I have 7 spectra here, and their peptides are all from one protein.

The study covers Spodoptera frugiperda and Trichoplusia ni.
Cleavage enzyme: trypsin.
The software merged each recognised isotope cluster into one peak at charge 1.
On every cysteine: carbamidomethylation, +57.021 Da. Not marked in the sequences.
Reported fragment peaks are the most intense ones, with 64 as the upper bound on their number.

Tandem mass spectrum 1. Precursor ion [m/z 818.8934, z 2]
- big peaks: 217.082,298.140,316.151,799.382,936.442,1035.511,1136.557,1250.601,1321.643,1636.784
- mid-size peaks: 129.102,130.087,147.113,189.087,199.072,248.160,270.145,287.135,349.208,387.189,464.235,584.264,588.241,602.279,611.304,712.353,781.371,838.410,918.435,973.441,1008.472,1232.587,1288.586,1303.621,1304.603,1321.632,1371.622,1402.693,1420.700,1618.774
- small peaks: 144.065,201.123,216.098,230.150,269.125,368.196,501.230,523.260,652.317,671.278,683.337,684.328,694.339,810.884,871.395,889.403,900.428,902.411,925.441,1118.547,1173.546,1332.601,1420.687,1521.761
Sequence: DTVANTVHSTFDTTK
Estimated confidence: 99%
Not ruled out: none close
Identified fragments: {"y1": 147.113, "y2": 248.160, "y3": 349.208, "y4": 464.235, "y5": 611.304, "y6": 712.353, "y7": 799.382, "y8": 936.442, "y9": 1035.511, "y10": 1136.557, "y11": 1250.601, "y12": 1321.643, "y13": 1420.700, "y14": 1521.761, "b2": 217.082, "b3": 316.151, "b4": 387.189, "b5": 501.230, "b6": 602.279, "b8": 838.410, "b9": 925.441, "b11": 1173.546, "b12": 1288.586, "y1-H2O": 129.102, "y1-NH3": 130.087, "y2-H2O": 230.150, "y6-H2O": 694.339, "y7-H2O": 781.371, "y8-H2O": 918.435, "y10-H2O": 1118.547, "y11-H2O": 1232.587, "y12-H2O": 1303.621, "y12-NH3": 1304.603, "y12-H2O++": 652.317, "y13-H2O": 1402.693, "b2-H2O": 199.072, "b3-H2O": 298.140, "b6-H2O": 584.264, "b7-H2O": 683.337, "b7-NH3": 684.328, "b10-H2O": 1008.472, "b13-H2O": 1371.622, "a2": 189.087, "precursor": 1636.784, "internal TV": 201.123, "internal NT": 216.098, "internal ANT-H2O": 269.125, "internal ANT": 287.135}

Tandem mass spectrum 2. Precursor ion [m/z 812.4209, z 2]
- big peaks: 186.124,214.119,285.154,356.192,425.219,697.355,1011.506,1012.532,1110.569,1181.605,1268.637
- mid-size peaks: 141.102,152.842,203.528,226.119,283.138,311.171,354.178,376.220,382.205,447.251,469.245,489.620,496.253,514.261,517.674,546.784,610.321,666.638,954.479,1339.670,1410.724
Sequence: NVAASAVGTGVSYAASAK
Estimated confidence: 99%
Not ruled out: none close
Identified fragments: {"y4": 376.220, "y5": 447.251, "y6": 610.321, "y7": 697.355, "y10": 954.479, "y11": 1011.506, "y12": 1110.569, "y13": 1181.605, "y14": 1268.637, "y15": 1339.670, "y16": 1410.724, "b2": 214.119, "b3": 285.154, "b4": 356.192, "b6": 514.261, "y12-H2O++": 546.784, "b5-H2O": 425.219, "b6-H2O": 496.253, "a2": 186.124}

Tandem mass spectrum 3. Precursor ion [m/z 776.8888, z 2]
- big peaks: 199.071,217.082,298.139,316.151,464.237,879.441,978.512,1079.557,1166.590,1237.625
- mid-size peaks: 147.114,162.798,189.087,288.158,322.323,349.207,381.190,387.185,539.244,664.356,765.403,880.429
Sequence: DTVASTVNTTVDTTK
Estimated confidence: 99%
Not ruled out: none close
Identified fragments: {"y1": 147.114, "y3": 349.207, "y4": 464.237, "y6": 664.356, "y7": 765.403, "y8": 879.441, "y9": 978.512, "y10": 1079.557, "y11": 1166.590, "y12": 1237.625, "b2": 217.082, "b3": 316.151, "b4": 387.185, "b2-H2O": 199.071, "b3-H2O": 298.139, "a2": 189.087, "a3": 288.158}

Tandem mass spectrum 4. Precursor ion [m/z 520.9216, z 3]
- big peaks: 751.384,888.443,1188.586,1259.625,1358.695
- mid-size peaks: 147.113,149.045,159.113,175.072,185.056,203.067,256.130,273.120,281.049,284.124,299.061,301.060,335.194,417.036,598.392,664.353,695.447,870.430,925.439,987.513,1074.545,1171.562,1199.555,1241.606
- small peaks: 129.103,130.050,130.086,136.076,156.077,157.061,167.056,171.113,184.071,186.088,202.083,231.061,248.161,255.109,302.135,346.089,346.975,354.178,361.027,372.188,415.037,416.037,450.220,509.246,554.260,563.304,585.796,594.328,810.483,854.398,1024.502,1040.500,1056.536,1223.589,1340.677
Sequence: DSVANSVHSTLDSTK
Estimated confidence: 99%
Not ruled out: none close
Identified fragments: {"y1": 147.113, "y2": 248.161, "y3": 335.194, "y4": 450.220, "y5": 563.304, "y6": 664.353, "y7": 751.384, "y8": 888.443, "y9": 987.513, "y10": 1074.545, "y11": 1188.586, "y12": 1259.625, "y13": 1358.695, "b2": 203.067, "b3": 302.135, "y1-H2O": 129.103, "y1-NH3": 130.086, "y8-H2O": 870.430, "y10-H2O": 1056.536, "y11-NH3": 1171.562, "y11-H2O++": 585.796, "y12-H2O": 1241.606, "y13-H2O": 1340.677, "b2-H2O": 185.056, "b3-H2O": 284.124, "a2": 175.072, "internal VA": 171.113, "internal NS-H2O": 184.071, "internal AN": 186.088, "internal NS": 202.083, "internal ANS-H2O": 255.109, "internal ANS": 273.120, "internal SVAN": 372.188}

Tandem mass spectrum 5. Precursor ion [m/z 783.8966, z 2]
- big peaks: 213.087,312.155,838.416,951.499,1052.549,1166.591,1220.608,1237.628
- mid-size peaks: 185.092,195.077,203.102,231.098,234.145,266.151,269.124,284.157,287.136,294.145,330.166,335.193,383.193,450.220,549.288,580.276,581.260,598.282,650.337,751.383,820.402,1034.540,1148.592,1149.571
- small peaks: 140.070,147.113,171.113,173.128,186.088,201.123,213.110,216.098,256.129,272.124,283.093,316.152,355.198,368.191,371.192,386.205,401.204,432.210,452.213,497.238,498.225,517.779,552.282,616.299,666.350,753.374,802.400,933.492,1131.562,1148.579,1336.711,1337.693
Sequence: ETVANTISTTVDTSK
Estimated confidence: 99%
Not ruled out: none close
Identified fragments: {"y1": 147.113, "y2": 234.145, "y3": 335.193, "y4": 450.220, "y5": 549.288, "y6": 650.337, "y7": 751.383, "y8": 838.416, "y9": 951.499, "y10": 1052.549, "y11": 1166.591, "y12": 1237.628, "b2": 231.098, "b3": 330.166, "b4": 401.204, "b6": 616.299, "y4-H2O": 432.210, "y8-H2O": 820.402, "y9-H2O": 933.492, "y10-H2O": 1034.540, "y11-H2O": 1148.579, "y11-NH3": 1149.571, "y12-NH3": 1220.608, "b2-H2O": 213.087, "b3-H2O": 312.155, "b4-H2O": 383.193, "b5-H2O": 497.238, "b5-NH3": 498.225, "b6-H2O": 598.282, "a2": 203.102, "internal VA": 171.113, "internal TV-CO": 173.128, "internal AN": 186.088, "internal TV": 201.123, "internal NT": 216.098, "internal ANT-H2O": 269.124, "internal ANT": 287.136, "internal TVD": 316.152, "internal TVAN": 386.205}

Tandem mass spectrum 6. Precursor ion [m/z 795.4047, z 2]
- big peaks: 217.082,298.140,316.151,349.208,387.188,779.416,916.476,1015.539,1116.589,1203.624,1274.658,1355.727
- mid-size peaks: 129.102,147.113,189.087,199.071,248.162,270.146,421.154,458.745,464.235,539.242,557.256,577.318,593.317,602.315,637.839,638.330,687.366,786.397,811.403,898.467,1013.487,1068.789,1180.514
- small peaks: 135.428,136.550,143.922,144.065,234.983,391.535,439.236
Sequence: DTVASTVHTTIDTTK
Estimated confidence: 99%
Not ruled out: none close
Identified fragments: {"y1": 147.113, "y2": 248.162, "y3": 349.208, "y4": 464.235, "y5": 577.318, "y7": 779.416, "y8": 916.476, "y8++": 458.745, "y9": 1015.539, "y10": 1116.589, "y11": 1203.624, "y11++": 602.315, "y12": 1274.658, "y12++": 637.839, "y13++": 687.366, "b2": 217.082, "b3": 316.151, "b4": 387.188, "b8": 811.403, "b10": 1013.487, "y1-H2O": 129.102, "y8-H2O": 898.467, "y11-H2O++": 593.317, "y13-H2O": 1355.727, "b2-H2O": 199.071, "b3-H2O": 298.140, "b6-H2O": 557.256, "a2": 189.087, "precursor-H2O++": 786.397}

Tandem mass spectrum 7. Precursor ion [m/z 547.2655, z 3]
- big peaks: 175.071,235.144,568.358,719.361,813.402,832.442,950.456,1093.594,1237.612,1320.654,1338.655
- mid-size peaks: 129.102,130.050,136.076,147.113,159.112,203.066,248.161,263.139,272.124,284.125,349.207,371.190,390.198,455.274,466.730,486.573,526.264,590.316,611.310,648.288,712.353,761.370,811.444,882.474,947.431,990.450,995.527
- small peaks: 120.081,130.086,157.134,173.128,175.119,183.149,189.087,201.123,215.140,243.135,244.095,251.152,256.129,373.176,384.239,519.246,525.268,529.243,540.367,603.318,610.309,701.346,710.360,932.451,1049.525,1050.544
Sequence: DSVTSTVHTTFDTTK
Estimated confidence: 99%
Not ruled out: none close
Identified fragments: {"y1": 147.113, "y2": 248.161, "y3": 349.207, "y5": 611.310, "y6": 712.353, "y7": 813.402, "y8": 950.456, "y9": 1049.525, "y9++": 525.268, "y11": 1237.612, "y12": 1338.655, "y13++": 719.361, "b2": 203.066, "y1-H2O": 129.102, "y1-NH3": 130.086, "y8-H2O": 932.451, "y8-H2O++": 466.730, "y11-H2O++": 610.309, "y12-H2O": 1320.654, "y13-H2O++": 710.360, "b3-H2O": 284.125, "a2": 175.071, "internal VT-CO": 173.128, "internal TS": 189.087, "internal VT": 201.123, "immonium F": 120.081}

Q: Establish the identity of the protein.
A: Perilipin-4-like isoform X1 (LOC113502218, A0A7E5WFK9, Trichoplusia ni).

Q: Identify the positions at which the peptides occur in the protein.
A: ETVANTISTTVDTSK (328-342), DTVASTVNTTVDTTK (427-441), DSVTSTVHTTFDTTK (522-536), DTVANTVHSTFDTTK (555-569), DTVASTVHTTIDTTK (650-664), NVAASAVGTGVSYAASAK (822-839), DSVANSVHSTLDSTK (902-916).

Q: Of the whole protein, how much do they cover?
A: 108 of the 1115 residues, or 10%.